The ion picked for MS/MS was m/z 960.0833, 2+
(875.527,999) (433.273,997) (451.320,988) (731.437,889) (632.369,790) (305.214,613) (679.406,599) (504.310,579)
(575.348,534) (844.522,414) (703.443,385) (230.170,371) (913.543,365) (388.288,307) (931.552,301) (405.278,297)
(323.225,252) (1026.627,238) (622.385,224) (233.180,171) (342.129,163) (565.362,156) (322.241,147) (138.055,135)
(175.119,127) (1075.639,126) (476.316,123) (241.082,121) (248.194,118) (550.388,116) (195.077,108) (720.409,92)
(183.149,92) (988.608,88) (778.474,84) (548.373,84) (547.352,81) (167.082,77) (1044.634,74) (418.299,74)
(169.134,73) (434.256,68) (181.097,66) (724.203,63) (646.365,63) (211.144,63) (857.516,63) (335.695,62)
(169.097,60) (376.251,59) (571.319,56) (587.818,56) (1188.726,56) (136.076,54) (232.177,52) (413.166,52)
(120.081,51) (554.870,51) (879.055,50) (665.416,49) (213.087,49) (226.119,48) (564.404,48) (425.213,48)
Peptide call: [TMTpro]-QAAGVISLPVGGNK[TMTpro] (confidence 99%)
Precursor mass error: +1.2 ppm | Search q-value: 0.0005 | Taxon: Mus musculus | Measured neutral mass: 1918.152 Da | Residues whose order the peaks leave open: none
Fragment assignments:
ion	m/z
internal-LP-CO	183.149
internal-LP	211.144
cleaved tag	305.214
a1	405.278
internal-PVGGN	425.213
b1	433.273
y1	451.320
a2	476.316
b2	504.310
a3	547.352
y2	565.362
b3	575.348
y3	622.385
b4	632.369
y4	679.406
a5	703.443
b5	731.437
y5	778.474
b6	844.522
y6	875.527
b7-H2O	913.543
b7	931.552
y7	988.608
b8-H2O	1026.627
b8	1044.634
y8	1075.639
y9	1188.726

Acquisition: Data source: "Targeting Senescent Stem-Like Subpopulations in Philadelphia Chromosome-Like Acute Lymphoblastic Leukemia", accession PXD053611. Sample: Mus musculus. Recorded for this sample: run type: fraction series; material: leukemia cells from xenograft; health: CRLF2-rearranged Ph-like B-cell acute lymphoblastic leukemia; treatment: ruxolitinib in vivo; extract: TiO2 phosphopeptide enrichment; mixed channels: ruxolitinib 0, 3, 7, 28, 56 days in two xenograft models; fraction: 18. The digest was prepared with trypsin. For these measurements the instrument was Q Exactive HF and fragmentation was done by HCD.